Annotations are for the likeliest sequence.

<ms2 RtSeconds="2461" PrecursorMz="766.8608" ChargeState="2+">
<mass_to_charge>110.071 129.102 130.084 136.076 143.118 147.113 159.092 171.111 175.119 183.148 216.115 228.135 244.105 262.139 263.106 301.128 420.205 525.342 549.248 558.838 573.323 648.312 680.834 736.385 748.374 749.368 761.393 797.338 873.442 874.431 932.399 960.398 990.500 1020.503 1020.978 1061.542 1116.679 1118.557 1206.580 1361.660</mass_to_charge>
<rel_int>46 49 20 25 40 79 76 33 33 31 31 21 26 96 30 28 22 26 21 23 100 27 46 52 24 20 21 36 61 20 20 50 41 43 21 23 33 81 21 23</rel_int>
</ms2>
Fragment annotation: 147.113 is y1 +K, 262.139 is y2 +D, 573.323 is y5 +PTI, 736.385 is y6 +Y, 873.442 is y7 +H, 1020.503 is y8 +F, 1206.580 is y9 +W, 680.834 is y11^2+ +GP, 797.338 is b7, 960.398 is b8 +Y, 129.102 is y1-H2O, 130.084 is y1-NH3, 932.399 is a8, 301.128 is internal-HY, 110.071 is imm H, 136.076 is imm Y, 159.092 is imm W
Best candidate: GDGPWFHYPTIDK 0.99
PTMs: none
Calculated monoisotopic mass: 1531.7096 Da
Error: -1.7 ppm
Observed mass: 1531.707 Da
Order taken from the database: G1-D2, G3-P4, P9-I11
Likely co-fragmented peptide: AVGWGATQLVESADK, 2+, precursor 766.38. Ions: 171.111 is b2, 228.135 is b3, 420.205 is y4, 549.248 is y5, 1061.542 is y10, 1361.660 is y13

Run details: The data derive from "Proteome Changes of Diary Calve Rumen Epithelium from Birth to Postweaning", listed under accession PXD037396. Derived from Bos taurus. Enzyme: trypsin. The spectra come from Q Exactive HF, and fragmentation was by HCD.